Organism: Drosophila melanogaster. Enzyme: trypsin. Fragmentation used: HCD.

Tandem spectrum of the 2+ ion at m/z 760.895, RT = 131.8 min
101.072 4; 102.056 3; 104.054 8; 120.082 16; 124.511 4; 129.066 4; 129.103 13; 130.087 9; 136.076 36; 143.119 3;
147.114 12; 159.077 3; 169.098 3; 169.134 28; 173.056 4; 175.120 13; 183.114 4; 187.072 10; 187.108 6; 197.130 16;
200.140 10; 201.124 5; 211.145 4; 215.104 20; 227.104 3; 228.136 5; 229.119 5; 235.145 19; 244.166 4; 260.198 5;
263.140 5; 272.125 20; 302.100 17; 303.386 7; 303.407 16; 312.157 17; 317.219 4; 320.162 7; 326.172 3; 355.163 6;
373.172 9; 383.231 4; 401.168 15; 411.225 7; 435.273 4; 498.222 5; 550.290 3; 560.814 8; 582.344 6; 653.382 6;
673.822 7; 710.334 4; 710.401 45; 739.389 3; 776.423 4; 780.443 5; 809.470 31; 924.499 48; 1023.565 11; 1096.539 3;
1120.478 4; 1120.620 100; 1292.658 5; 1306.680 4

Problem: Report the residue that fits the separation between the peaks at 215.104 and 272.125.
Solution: They sit 57.021 apart, and that matches glycine (G) (residue mass 57.021).

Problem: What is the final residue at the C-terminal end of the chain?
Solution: Arginine, i.e. R.

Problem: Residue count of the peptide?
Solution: The peptide is 14 residues long.

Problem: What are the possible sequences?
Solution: VN(deam)GEPVDVGAFFIR
Confidence: 0.98

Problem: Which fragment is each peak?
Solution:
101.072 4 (int. GA-CO); 102.056 3 (imm E); 104.054 8 (?); 120.082 16 (imm F); 124.511 4 (?); 129.066 4 (int. GA); 129.103 13 (?); 130.087 9 (?); 136.076 36 (?); 143.119 3 (?);
147.114 12 (?); 159.077 3 (int. GE-CO); 169.098 3 (?); 169.134 28 (int. PV-CO); 173.056 4 (int. N(deam)G); 175.120 13 (y1); 183.114 4 (?); 187.072 10 (int. GE); 187.108 6 (a2); 197.130 16 (int. PV);
200.140 10 (?); 201.124 5 (?); 211.145 4 (?); 215.104 20 (b2); 227.104 3 (int. EP); 228.136 5 (int. VGA); 229.119 5 (?); 235.145 19 (?); 244.166 4 (?); 260.198 5 (?);
263.140 5 (?); 272.125 20 (b3); 302.100 17 (int. N(deam)GE); 303.386 7 (?); 303.407 16 (?); 312.157 17 (int. PVD); 317.219 4 (?); 320.162 7 (?); 326.172 3 (int. EPV); 355.163 6 (?);
373.172 9 (a4); 383.231 4 (?); 401.168 15 (b4); 411.225 7 (int. PVDV); 435.273 4 (y3); 498.222 5 (b5); 550.290 3 (?); 560.814 8 (y10++); 582.344 6 (y4); 653.382 6 (y5);
673.822 7 (?); 710.334 4 (?); 710.401 45 (y6); 739.389 3 (?); 776.423 4 (?); 780.443 5 (?); 809.470 31 (y7); 924.499 48 (y8); 1023.565 11 (y9); 1096.539 3 (?);
1120.478 4 (?); 1120.620 100 (y10); 1292.658 5 (?); 1306.680 4 (y12)

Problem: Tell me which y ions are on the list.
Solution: y1, y3, y4, y5, y6, y7, y8, y9, y10 and y12.

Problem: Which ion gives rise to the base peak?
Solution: Identity of m/z 1120.620: y10 - the last 10 residues (PVDVGAFFIR), charge 1+.

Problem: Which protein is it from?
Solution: Leucine-rich PPR motif-containing protein, mitochondrial (bsf, Q9VJ86), residues 345 to 358.